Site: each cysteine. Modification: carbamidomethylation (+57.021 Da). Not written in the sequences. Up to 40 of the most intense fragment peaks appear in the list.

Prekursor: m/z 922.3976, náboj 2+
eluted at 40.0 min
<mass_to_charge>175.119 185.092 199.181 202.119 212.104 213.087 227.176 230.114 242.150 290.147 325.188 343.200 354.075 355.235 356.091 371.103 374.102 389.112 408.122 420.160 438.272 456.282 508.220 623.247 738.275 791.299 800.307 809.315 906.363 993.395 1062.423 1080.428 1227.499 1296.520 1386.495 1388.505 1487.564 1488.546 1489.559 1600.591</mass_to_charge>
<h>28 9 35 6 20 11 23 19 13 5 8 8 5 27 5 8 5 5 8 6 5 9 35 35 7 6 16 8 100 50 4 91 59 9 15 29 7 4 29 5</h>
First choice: LLQTCFSSPADDSMDR selected as M+1
Chance of being right: 90%
Modifications: only the fixed ones
Calculated monoisotopic mass: 1841.7924 Da
Bond coverage: 13 of 15
Organism: Homo sapiens
Peak labels:
y1 +R	175.12
y2 +D	290.15
y4 +SM	508.22
y5 +D	623.25
y6 +D	738.28
y7 +A	809.32
y8 +P	906.36
y9 +S	993.40
y10 +S	1080.43
y11 +F	1227.50
b2 +LL	227.18
b3 +Q	355.24
b4 +T	456.28
y7-H2O	791.30
y10-H2O	1062.42
y14-NH3^2	800.31
b4-H2O	438.27
a2	199.18
internal SP	185.09
internal QT-CO	202.12
internal QT-H2O	212.10
internal QT	230.11
internal LQ	242.15
internal LQT-H2O	325.19
internal LQT	343.20

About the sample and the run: The analysed material came from Homo sapiens. Digestion was done with trypsin. Peptide fragmentation: HCD.